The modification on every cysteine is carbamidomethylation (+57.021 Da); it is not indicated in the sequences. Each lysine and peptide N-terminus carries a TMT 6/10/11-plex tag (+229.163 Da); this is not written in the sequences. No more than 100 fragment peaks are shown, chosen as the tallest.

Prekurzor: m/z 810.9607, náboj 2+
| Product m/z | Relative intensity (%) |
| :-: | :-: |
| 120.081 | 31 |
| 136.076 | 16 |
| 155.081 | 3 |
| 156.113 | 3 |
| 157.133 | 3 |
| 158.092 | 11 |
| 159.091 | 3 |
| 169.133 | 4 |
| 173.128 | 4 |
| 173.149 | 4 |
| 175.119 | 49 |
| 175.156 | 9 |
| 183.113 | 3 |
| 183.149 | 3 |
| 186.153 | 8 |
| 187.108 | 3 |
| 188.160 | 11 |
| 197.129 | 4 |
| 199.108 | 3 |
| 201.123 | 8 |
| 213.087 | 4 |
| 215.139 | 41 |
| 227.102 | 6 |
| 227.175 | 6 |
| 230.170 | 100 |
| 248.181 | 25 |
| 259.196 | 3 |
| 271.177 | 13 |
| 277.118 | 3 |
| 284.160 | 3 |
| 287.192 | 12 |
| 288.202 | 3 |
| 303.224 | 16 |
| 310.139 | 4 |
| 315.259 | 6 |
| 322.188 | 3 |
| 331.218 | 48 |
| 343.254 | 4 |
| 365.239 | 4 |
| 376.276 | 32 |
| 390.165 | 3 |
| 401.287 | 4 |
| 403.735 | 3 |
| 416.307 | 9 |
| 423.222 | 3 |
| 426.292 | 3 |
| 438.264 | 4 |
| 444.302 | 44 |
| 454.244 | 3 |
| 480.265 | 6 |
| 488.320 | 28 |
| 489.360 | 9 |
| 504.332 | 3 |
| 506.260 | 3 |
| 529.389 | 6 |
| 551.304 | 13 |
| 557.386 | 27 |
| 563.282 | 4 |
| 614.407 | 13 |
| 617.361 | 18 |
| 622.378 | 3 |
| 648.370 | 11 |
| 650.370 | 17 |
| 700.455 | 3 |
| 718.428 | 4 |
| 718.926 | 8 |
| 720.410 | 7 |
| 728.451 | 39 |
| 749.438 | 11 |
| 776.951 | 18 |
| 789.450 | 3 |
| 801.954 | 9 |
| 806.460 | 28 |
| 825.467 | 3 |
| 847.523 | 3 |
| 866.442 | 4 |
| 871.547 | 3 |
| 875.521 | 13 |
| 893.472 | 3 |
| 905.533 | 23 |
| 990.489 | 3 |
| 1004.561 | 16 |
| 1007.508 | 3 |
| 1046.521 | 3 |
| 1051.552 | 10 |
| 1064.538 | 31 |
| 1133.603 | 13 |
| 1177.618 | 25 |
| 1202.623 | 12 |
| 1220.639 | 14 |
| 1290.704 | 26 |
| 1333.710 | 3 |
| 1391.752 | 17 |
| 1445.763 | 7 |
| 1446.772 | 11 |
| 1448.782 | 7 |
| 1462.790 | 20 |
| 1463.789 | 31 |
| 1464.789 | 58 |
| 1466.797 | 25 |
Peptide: TLLGNFEESLLR, probability 99%
Mods: only the fixed ones
Intensity explained: 52%
Cleavages seen: 11 of 11
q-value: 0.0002
Protein: Atos homolog protein B (ATOSB, Q7L5A3)
Location: 347-358
Residues whose order the peaks leave open: none
Peaks accounted for: 120.081 [Imm-F], 158.092 [y1-NH3], 173.128 [SL-CO internal], 175.119 [y1], 183.113 [SL-H2O internal], 201.123 [SL internal], 227.175 [LL internal], 230.170 [whole tag], 271.177 [y2-NH3], 277.118 [FE internal], 288.202 [y2], 303.224 [a1], 331.218 [b1], 401.287 [y3], 416.307 [a2], 426.292 [b2-H2O], 444.302 [b2], 488.320 [y4], 529.389 [a3], 557.386 [b3], 614.407 [b4], 617.361 [y5], 700.455 [a5], 728.451 [b5], 801.954 [p-H2O++], 847.523 [a6], 875.521 [b6], 893.472 [y7], 990.489 [y8-NH3], 1004.561 [b7], 1007.508 [y8], 1046.521 [y9-H2O], 1064.538 [y9], 1133.603 [b8], 1177.618 [y10], 1202.623 [b9-H2O], 1220.639 [b9], 1290.704 [y11], 1333.710 [b10]

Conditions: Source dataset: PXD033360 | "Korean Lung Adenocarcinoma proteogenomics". The sample was sourced from Homo sapiens. Recorded for this sample: material: lung tissue; clinical group: never-smoker lung adenocarcinoma without EGFR or ALK alteration; extract: tryptic peptides, high-pH reversed-phase fraction, global proteome; fraction: 10. The digestion used trypsin. Tandem mass spectra were obtained on Q Exactive by means of HCD fragmentation.